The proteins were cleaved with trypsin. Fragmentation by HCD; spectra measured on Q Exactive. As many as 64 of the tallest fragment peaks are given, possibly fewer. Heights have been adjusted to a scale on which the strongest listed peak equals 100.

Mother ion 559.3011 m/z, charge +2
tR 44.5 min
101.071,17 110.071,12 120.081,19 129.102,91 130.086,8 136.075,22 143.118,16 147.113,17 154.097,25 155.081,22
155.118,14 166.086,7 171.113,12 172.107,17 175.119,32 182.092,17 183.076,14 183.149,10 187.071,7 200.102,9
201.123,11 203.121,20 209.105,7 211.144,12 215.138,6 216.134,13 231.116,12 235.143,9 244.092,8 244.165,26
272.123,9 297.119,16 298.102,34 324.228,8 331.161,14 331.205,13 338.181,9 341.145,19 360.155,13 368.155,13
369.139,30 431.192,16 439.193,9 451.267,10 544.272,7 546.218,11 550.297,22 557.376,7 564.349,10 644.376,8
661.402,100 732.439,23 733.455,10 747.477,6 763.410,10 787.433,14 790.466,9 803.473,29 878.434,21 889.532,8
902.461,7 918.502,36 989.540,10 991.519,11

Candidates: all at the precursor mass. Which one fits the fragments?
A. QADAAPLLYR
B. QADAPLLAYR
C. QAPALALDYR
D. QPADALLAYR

A, peptide QADAAPLLYR. Tally of matched b and y ions: 11 for A, 7 for B, 5 for C and 3 for D.

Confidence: confident
Fragment matches:
| m/z | ion |
|---|---|
| 175.12 | y1 |
| 338.18 | y2 |
| 451.27 | y3 |
| 564.35 | y4 |
| 661.40 | y5 |
| 331.21 | y5++ |
| 732.44 | y6 |
| 803.47 | y7 |
| 918.50 | y8 |
| 989.54 | y9 |
| 200.10 | b2 |
| 644.38 | y5-NH3 |
| 182.09 | b2-H2O |
| 183.08 | b2-NH3 |
| 297.12 | b3-H2O |
| 298.10 | b3-NH3 |
| 368.16 | b4-H2O |
| 369.14 | b4-NH3 |
| 439.19 | b5-H2O |
| 101.07 | a1 |
| 172.11 | a2 |
| 550.30 | precursor-H2O++ |
| 183.15 | int. PL-CO |
| 187.07 | int. AD |
| 211.14 | int. PL |
| 324.23 | int. PLL |
| 136.08 | immonium Y |